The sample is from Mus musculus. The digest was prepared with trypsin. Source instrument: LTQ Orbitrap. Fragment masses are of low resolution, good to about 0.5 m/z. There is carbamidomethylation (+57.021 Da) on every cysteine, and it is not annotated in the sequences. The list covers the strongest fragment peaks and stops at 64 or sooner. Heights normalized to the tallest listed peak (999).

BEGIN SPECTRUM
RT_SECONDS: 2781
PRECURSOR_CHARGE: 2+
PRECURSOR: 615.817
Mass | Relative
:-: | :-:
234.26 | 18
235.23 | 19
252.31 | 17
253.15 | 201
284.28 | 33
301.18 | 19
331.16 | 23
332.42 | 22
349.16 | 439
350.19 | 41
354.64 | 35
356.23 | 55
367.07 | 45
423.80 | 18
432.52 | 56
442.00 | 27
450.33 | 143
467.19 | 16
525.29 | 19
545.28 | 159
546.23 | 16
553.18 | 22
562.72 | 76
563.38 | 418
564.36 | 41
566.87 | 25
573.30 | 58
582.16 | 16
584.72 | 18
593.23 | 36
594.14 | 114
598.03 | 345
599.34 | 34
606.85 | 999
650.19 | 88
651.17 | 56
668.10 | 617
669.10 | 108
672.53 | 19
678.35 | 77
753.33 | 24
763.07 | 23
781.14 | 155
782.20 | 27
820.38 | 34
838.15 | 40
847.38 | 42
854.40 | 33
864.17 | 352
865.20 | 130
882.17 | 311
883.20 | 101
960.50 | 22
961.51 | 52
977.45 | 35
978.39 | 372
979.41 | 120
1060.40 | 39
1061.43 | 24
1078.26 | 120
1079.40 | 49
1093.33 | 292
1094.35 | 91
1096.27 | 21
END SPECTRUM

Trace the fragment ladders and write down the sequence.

The precursor m/z of 615.817 at charge 2+ translates to a neutral mass of 1229.619 Da.

The y ions, taken from the C-terminus, build up from water plus a proton (19.018):
y(n) 349.16: +330.14 = residues not identified by this step
y(n) 450.33: +101.17 = T
y(n) 563.38: +113.05 = L/I
y(n) 678.35: +114.97 = D
y(n) 864.17: +185.82 = W
y(n) 978.39: +114.22 = N
y(n) 1093.33: +114.94 = D
Step from the final y ion to the whole peptide (MH+): 137.30 = H

b ions: N-terminus first, starting mass one proton (1.007):
b2 253.15: +252.14 = a gap consistent with D + H
b3 367.07: +113.92 = N
b4 553.18: +186.11 = W
b5 668.10: +114.92 = D
b6 781.14: +113.04 = L/I
b7 882.17: +101.03 = T
b9 1078.26: +196.09 = a gap consistent with P + V
From the last b ion to the whole peptide (MH+ - H2O): 134.36 = residues not identified by this step

That gives HDNWDLT<gap 196.09><gap 134.36>; these steps do not settle the rest. I and L are not distinguished.

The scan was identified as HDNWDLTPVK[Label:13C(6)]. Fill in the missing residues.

196.09 Da is PV, whose residues add up to 196.121.
134.36 Da is K[Label:13C(6)], whose residues add up to 134.115.
Total: 1229.614 Da calculated, 1229.619 Da from the precursor.

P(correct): 0.99
Peak assignments:
349.16 y_3
450.33 y_4
563.38 y_5
678.35 y_6
864.17 y_7
978.39 y_8
1093.33 y_9
253.15 b_2
367.07 b_3
553.18 b_4
668.10 b_5
781.14 b_6
882.17 b_7
1078.26 b_9
545.28 y_5-H2O
847.38 y_7-NH3
960.50 y_8-H2O
650.19 b_5-H2O
763.07 b_6-H2O
1060.40 b_9-H2O
606.85 parent-H2O(2+)
350.19 y_3+i
564.36 y_5+i
669.10 b_5+i
782.20 b_6+i
883.20 b_7+i
1079.40 b_9+i
1094.35 y_9+i